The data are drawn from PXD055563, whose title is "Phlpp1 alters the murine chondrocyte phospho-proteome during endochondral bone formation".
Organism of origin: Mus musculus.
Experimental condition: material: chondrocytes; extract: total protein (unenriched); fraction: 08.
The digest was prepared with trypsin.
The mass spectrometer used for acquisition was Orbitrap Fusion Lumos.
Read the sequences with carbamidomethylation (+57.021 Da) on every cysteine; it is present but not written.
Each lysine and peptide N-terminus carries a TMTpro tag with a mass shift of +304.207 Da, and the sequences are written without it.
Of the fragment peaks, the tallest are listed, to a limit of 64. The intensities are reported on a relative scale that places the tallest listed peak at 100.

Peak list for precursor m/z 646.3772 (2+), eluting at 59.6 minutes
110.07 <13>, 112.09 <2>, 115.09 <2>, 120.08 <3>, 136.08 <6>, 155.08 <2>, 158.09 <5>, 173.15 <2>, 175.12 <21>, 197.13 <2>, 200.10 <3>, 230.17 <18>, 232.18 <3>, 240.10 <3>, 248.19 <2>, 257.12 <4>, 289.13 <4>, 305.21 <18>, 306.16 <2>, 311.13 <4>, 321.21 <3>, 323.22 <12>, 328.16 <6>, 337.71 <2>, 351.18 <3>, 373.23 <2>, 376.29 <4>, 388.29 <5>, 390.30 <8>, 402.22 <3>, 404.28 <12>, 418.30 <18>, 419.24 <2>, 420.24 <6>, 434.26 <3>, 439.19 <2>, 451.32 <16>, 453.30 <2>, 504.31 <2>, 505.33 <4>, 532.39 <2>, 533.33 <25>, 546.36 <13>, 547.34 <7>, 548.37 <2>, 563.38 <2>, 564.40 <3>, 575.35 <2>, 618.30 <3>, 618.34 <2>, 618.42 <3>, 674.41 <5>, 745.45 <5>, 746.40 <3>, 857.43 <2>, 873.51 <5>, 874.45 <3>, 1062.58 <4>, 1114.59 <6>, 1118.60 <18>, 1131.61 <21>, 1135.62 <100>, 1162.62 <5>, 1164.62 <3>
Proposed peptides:
#1 LQQAQLMR - 0.99
Chemical formula: C49[13C]7H99N15[15N]2O15S | Monoisotopic mass: 1290.7403 Da | Matched intensity: 27% | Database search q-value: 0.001
Fragment annotation: 175.12 -> y1, 306.16 -> y2, 419.24 -> y3, 618.34 -> y5, 746.40 -> y6, 874.45 -> y7, 418.30 -> b1, 546.36 -> b2, 674.41 -> b3, 745.45 -> b4, 873.51 -> b5, 158.09 -> y1-NH3, 289.13 -> y2-NH3, 402.22 -> y3-NH3, 857.43 -> y7-NH3, 390.30 -> a1, 328.16 -> int(QQA), 112.09 -> Imm-R-NH3, 305.21 -> tag ion